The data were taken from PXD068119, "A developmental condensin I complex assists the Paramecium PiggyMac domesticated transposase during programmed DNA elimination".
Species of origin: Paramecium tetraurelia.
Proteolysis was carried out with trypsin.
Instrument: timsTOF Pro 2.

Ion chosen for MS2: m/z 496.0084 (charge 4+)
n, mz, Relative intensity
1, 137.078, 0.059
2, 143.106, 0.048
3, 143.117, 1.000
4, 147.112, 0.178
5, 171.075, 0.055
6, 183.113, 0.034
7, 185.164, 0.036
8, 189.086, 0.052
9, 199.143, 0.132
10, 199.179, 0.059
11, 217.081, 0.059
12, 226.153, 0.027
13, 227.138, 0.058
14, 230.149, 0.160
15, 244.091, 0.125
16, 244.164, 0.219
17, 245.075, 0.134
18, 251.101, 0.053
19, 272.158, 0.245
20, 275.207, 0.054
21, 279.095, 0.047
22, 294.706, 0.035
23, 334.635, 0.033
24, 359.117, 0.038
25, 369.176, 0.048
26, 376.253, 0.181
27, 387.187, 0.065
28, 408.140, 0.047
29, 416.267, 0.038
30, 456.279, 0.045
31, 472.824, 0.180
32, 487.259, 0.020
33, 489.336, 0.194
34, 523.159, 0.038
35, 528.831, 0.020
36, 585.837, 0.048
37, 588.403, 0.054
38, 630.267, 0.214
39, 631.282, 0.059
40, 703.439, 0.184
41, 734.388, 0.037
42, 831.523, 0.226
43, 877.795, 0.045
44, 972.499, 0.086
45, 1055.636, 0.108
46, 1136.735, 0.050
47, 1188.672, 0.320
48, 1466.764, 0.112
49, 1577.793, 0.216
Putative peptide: (+57.02)-LTDQDYDEIKDVLTKK (prob. 60%) or LTD(+57.02)QDYDEIKDVLTKK (prob. 5%) or something unlisted (prob. 35%)
Too few site-determining ions to place the modification firmly.
Peak assignments for the first candidate:
| m/z | ion |
|---|---|
| 143.117 | a1 |
| 147.112 | y1 |
| 189.086 | internal TD-CO |
| 217.081 | internal TD |
| 230.149 | internal TK |
| 244.091 | internal DQ |
| 244.164 | a2 |
| 245.075 | internal DE |
| 251.101 | internal DY-CO |
| 272.158 | b2 |
| 275.207 | y2 |
| 279.095 | internal DY |
| 294.706 | y5(2+) |
| 359.117 | internal DQD |
| 369.176 | b3-H2O |
| 376.253 | y3 |
| 387.187 | b3 |
| 408.140 | internal YDE |
| 416.267 | y7(2+) |
| 456.279 | internal IKDV |
| 489.336 | y4 |
| 585.837 | y10-H2O(2+) |
| 588.403 | y5 |
| 630.267 | b5 |
| 631.282 | b10-NH3(2+) |
| 703.439 | y6 |
| 831.523 | y7 |
| 1055.636 | y9-H2O |
| 1188.672 | y10 |
| 1466.764 | y12 |
| 1577.793 | y13-NH3 |